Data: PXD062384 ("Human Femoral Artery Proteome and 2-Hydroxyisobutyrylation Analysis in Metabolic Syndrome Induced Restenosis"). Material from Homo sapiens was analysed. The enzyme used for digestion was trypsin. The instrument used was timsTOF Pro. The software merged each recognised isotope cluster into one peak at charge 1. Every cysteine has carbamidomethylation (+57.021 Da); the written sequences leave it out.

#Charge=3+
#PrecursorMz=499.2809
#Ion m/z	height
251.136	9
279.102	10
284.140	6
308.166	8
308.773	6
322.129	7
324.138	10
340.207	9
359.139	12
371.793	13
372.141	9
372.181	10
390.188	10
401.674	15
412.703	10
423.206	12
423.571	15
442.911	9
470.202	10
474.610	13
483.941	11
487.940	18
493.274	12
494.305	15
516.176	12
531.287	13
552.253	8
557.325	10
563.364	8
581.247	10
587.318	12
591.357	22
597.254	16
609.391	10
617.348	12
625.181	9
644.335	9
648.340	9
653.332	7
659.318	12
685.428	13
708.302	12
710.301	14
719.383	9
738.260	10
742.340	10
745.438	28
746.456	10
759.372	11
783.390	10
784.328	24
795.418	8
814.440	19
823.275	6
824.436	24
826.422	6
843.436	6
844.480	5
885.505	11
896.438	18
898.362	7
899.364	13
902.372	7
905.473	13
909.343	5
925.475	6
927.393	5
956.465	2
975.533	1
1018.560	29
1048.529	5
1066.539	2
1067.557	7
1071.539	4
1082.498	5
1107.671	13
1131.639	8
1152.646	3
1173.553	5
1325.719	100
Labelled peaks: y5 617.348, y6 745.438, y7 905.473, y8 1018.560, y9 1131.639, y10^3 423.571, y11 1325.719, b6 591.357, a6 563.364, p-18^3 493.274
Candidate: GIGHLLCKDELLK
Probability: 0.99
Other contenders: -
Formula: C66H114N18O19S; Error: -1.3 ppm; Share of listed intensity explained: 27%; Protein match: D-glutamate cyclase, mitochondrial (DGLUCY, Q7Z3D6); Location: 310-322; Order not fixed by the main ion series: G1-I2, D9-K13